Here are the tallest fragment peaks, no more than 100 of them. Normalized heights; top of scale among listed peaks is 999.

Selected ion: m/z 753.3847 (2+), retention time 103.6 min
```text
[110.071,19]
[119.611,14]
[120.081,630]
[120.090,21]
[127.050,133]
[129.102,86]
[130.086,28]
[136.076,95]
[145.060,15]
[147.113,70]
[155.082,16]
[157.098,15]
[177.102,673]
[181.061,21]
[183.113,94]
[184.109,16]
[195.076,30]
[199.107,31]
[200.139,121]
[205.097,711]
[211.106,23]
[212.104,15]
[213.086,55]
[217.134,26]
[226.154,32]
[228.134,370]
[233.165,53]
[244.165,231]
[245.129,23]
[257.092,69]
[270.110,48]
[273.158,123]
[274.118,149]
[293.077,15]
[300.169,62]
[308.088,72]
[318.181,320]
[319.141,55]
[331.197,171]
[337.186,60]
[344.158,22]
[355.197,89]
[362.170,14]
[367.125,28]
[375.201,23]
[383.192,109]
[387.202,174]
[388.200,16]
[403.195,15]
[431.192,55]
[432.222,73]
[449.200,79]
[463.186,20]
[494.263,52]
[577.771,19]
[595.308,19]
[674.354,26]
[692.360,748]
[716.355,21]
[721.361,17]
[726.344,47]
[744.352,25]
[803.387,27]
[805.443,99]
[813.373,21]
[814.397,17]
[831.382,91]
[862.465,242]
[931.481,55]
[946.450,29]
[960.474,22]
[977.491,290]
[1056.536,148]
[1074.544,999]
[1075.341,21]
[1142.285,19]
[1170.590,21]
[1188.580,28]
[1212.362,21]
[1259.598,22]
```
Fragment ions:
* 147.113 = y1
* 244.165 = y2
* 331.197 = y3
* 494.263 = y4
* 595.308 = y5
* 692.360 = y6
* 805.443 = y7
* 862.465 = y8
* 977.491 = y9
* 1074.544 = y10
* 1188.580 = y11
* 205.097 = b2
* 318.181 = b3
* 432.222 = b4
* 129.102 = y1-H2O
* 130.086 = y1-NH3
* 226.154 = y2-H2O
* 674.354 = y6-H2O
* 960.474 = y9-NH3
* 1056.536 = y10-H2O
* 716.355 = y13-NH3^2
* 300.169 = b3-H2O
* 177.102 = a2
* 184.109 = int(NP-CO)
* 199.107 = int(PT)
* 200.139 = int(LN-CO)
* 212.104 = int(NP)
* 213.086 = int(PN(deam))
* 228.134 = int(LN)
* 270.110 = int(PN(deam)G)
* 344.158 = int(PTY-H2O)
* 362.170 = int(PTY)
* 375.201 = int(FLN)
* 383.192 = int(PN(deam)GL)
* 449.200 = int(PTYS)
* 120.081 = F immonium
* 136.076 = Y immonium
Possible peptides:
1. GFLNPN(deam)GLPTYSPK - 99%
Modified residues: deamidation on N6
Theoretical neutral mass: 1504.7562 Da
Precursor error: -0.9 ppm
Matched intensity: 78%
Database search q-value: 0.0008

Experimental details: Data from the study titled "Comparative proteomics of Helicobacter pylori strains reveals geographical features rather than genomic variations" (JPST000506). Sample conditions: organism: Helicobacter pylori. Peptides were generated by digestion with trypsin.